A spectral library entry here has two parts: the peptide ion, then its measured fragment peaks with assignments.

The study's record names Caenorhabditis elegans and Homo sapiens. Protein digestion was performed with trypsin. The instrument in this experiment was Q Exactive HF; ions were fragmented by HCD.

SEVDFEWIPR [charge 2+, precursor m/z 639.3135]
101.072, 0.12
102.056, 0.24 immonium E
110.072, 0.36
112.088, 0.07 immonium R-NH3
115.087, 0.08
116.071, 0.07
120.081, 1.00 immonium F
126.055, 0.06
128.071, 0.07
129.066, 0.07
129.103, 0.34
130.087, 0.21
136.076, 0.39
143.118, 0.22
147.113, 0.36
152.071, 0.07
157.097, 0.08
157.134, 0.07
158.093, 0.06 y1-NH3
169.098, 0.08
169.134, 0.09
171.076, 0.13
171.113, 0.16
173.129, 0.09
175.119, 0.29 y1
183.114, 0.06
183.149, 0.15
185.129, 0.07
185.165, 0.07
187.108, 0.39
187.144, 0.08
189.087, 0.38 a2
197.129, 0.15
199.108, 0.07
199.181, 0.08
201.123, 0.31
211.144, 0.11
213.160, 0.07
215.103, 0.14
215.139, 0.25
217.082, 0.47 b2
219.150, 0.10
226.119, 0.12
228.135, 0.08
229.118, 0.11
233.165, 0.08
235.109, 0.07
243.134, 0.19
245.096, 0.10
255.146, 0.07 y2-NH3
260.197, 0.09
263.104, 0.07
268.166, 0.07
272.172, 0.29 y2
284.162, 0.06
314.173, 0.10
380.162, 0.07
390.212, 0.09
571.340, 0.16 y4
604.304, 0.11
700.380, 0.14 y5
847.447, 0.18 y6
962.473, 0.23 y7
1061.538, 0.12 y8
Match confidence: 99%

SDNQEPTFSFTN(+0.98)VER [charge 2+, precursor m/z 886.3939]
129.066, 0.07
129.103, 0.29
130.087, 0.14
136.076, 0.52
147.113, 0.32
152.057, 0.08
155.082, 0.21
169.097, 0.14
171.113, 0.12
172.109, 0.07
175.119, 0.38 y1
185.165, 0.08
187.108, 0.13
199.109, 0.13
199.180, 0.07
200.103, 0.13
200.139, 0.09
201.123, 0.11
203.066, 0.11 b2
212.103, 0.09
213.160, 0.07
215.102, 0.07
216.098, 0.07
223.107, 0.08
226.082, 0.08
226.118, 0.12
227.102, 0.08
228.135, 0.08
229.118, 0.08
241.081, 0.09
242.150, 0.11
243.110, 0.17
244.091, 0.07
244.165, 0.34
251.102, 0.24
258.108, 0.12
258.143, 0.08
294.180, 0.18
302.715, 0.08
304.161, 0.08 y2
317.109, 0.13 b3
329.146, 0.09
334.137, 0.18
342.205, 0.10
364.187, 0.14
372.152, 0.07 int. NQE
373.209, 0.07
403.230, 0.39 y3
410.130, 0.08
410.213, 0.07
445.169, 0.13 b4
518.259, 0.13 y4
523.297, 0.07
557.185, 0.13 b5-NH3
574.210, 0.12 b5
852.411, 0.09
853.404, 0.17 y7
876.921, 0.07
1000.474, 0.11 y8
1180.555, 0.07 y10-H2O
1197.588, 0.42
1198.578, 1.00 y10
1327.601, 0.13 y11
1342.668, 0.07
Match confidence: 99%

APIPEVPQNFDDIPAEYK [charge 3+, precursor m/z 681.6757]
141.102, 0.13 a2
147.113, 0.10 y1
159.092, 1.00
169.097, 0.30 b2
169.133, 0.04
173.129, 0.05
175.120, 0.05
183.150, 0.07
187.087, 0.04
187.144, 0.07
197.129, 0.07
199.108, 0.06
199.181, 0.07
201.123, 0.08
211.144, 0.05
215.139, 0.12
219.149, 0.05
226.119, 0.20
227.102, 0.22
234.123, 0.05
235.106, 0.16
243.135, 0.06
253.130, 0.04
263.102, 0.16
272.176, 0.11
282.181, 0.07 b3
298.140, 0.29 int. PAE
298.177, 0.05
300.173, 0.06
304.158, 0.06 y5++
310.176, 0.21 y2
323.135, 0.07
326.171, 0.34 int. PEV
340.158, 0.12
378.128, 0.04 int. FDD
383.233, 0.06
397.208, 0.11 int. DIPA
421.208, 0.07 y3-H2O
433.208, 0.08
439.212, 0.06 y3
449.182, 0.15
461.203, 0.10 int. PAEY
494.260, 0.05
496.317, 0.04
508.276, 0.07 b5
510.255, 0.06 y4
551.284, 0.04 int. PEVPQ
567.352, 0.07
579.352, 0.10
585.227, 0.06
589.300, 0.04 y5-H2O
602.259, 0.04 int. PQNFD
607.311, 0.70 y5
625.293, 0.06
638.393, 0.05
665.327, 0.04 int. PEVPQN
700.257, 0.06
717.280, 0.06 int. PQNFDD
720.395, 0.09 y6
721.414, 0.04
832.460, 0.07 b8
835.423, 0.09 y7
950.447, 0.15 y8
1097.520, 0.04 y9
Match confidence: 99%

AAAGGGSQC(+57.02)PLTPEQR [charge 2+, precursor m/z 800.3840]
112.051, 0.05
115.087, 0.08 a2
120.081, 0.06
129.103, 0.15
130.087, 0.04
138.055, 0.04
143.082, 0.22 b2
147.113, 0.13
158.093, 0.06 y1-NH3
169.097, 0.07
175.119, 0.46 y1
186.088, 0.05 int. AGG
187.108, 0.04
200.106, 0.05
201.123, 0.07
204.133, 0.05
210.043, 0.05
210.064, 0.05
212.104, 0.05
214.119, 0.07 b3
216.097, 0.04 int. SQ
218.150, 0.06
226.119, 0.05
228.135, 0.05
243.109, 0.06 int. AGGG
244.166, 0.04
252.146, 0.09
257.125, 0.05 int. AAGG
269.124, 0.04
286.149, 0.06 y2-NH3
289.096, 0.04 int. QC(+57.02)
295.151, 0.13
303.178, 0.26 y2
312.129, 0.05
314.140, 0.04
330.139, 0.04 int. GGSQ
331.198, 0.12
339.203, 0.05
385.179, 0.04 b6
454.207, 0.08 b7-H2O
458.201, 0.06
472.218, 0.05 b7
489.260, 0.05
512.246, 0.08 y4-NH3
529.274, 1.00 y4
600.277, 0.05 b8
602.333, 0.04
617.299, 0.04
618.225, 0.05
626.362, 0.06
630.322, 0.20 y5
702.384, 0.10
743.409, 0.05 y6
760.306, 0.06 b9
782.406, 0.05
783.458, 0.16
840.461, 0.71 y7
1000.491, 0.27 y8
1111.523, 0.04 y9-NH3
1128.548, 0.10 y9
1215.576, 0.06 y10
1272.597, 0.08 y11
1329.625, 0.06 y12
1386.620, 0.08
Match confidence: 99%